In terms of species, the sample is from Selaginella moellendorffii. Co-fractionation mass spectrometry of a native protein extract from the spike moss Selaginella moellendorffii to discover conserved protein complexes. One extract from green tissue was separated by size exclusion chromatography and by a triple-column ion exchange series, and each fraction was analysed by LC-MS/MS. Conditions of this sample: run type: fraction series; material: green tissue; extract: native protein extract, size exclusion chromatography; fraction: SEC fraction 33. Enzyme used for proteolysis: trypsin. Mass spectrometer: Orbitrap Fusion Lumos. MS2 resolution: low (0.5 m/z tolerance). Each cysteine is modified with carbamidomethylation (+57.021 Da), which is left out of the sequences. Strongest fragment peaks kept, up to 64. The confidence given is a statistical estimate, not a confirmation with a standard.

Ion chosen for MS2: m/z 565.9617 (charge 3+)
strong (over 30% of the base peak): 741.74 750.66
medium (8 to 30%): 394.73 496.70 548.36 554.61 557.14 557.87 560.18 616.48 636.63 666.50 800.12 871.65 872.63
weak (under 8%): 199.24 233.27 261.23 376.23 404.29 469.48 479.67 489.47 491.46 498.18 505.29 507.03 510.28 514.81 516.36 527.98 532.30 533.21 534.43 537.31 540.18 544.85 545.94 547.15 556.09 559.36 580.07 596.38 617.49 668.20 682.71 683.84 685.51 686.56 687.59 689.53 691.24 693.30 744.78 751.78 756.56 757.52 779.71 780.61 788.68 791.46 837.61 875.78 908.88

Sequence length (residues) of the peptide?
Residue count: 15.

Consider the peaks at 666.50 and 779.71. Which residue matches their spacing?
Between the peaks lies a gap of 113.21, matching leucine or isoleucine (L/I), for which the residue mass is 113.08.

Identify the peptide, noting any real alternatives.
1. [Gln->pyro-Glu]-QPSKLELETAFHQGK (0.99)

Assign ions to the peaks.
394.73 = y7^2, 469.48 = y4, 496.70 = b9-H2O^2 or y13^3, 560.18 = p-H2O^3, 616.48 = y5, 617.49 = y5+i, 666.50 = b6, 687.59 = y6, 779.71 = b7, 780.61 = b7+i, 788.68 = y7

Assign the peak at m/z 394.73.
Identity of m/z 394.73: y7^2 - the last 7 residues (TAFHQGK), charge 2+.

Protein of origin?
NAD(P)H dehydrogenase (quinone) (SELMODRAFT_151339, D8RPY6), residues 176 to 190.

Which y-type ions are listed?
y4, y5, y6 and y7.

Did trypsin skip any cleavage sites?
Missed cleavage count: 1; located after K4.